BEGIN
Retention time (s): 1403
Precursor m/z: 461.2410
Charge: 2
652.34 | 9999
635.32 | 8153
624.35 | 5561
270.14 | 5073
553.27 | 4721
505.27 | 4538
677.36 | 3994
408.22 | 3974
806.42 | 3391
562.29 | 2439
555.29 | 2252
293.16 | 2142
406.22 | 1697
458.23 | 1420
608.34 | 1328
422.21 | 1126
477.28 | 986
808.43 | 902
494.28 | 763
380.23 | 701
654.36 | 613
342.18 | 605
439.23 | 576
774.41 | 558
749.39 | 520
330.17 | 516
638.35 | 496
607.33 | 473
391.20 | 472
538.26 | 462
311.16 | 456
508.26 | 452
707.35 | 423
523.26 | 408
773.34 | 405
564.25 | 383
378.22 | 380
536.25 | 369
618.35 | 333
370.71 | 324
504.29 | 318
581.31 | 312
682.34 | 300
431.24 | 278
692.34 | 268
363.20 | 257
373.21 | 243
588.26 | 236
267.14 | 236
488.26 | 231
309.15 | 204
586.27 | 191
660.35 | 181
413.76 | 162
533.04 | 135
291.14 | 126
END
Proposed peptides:
1) FPPPNVPGP (near certain, 99%)
Modifications: none; Chemical formula: C45H64N10O11; Mass error: -8.8 ppm; Termini: one end was not made by the enzyme
Marked peaks:
ion	m/z
b3	342.18
b4	439.23
internal PPPNV	505.27
b5-17	536.25
b5	553.27
internal PPNVPG	562.29
a6	624.35
b6-17	635.32
b6	652.34
y7	677.36
b7	749.39
y8	774.41
b8	806.42

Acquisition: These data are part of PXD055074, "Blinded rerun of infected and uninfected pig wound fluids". Sample species: Sus scrofa domesticus. The sample: material: wound fluid from dressing; time: 24 hours post infection (day 1); extract: endogenous peptides (30 kDa filtrate). The protein sample was treated with trypsin for digestion. Recorded on timsTOF HT.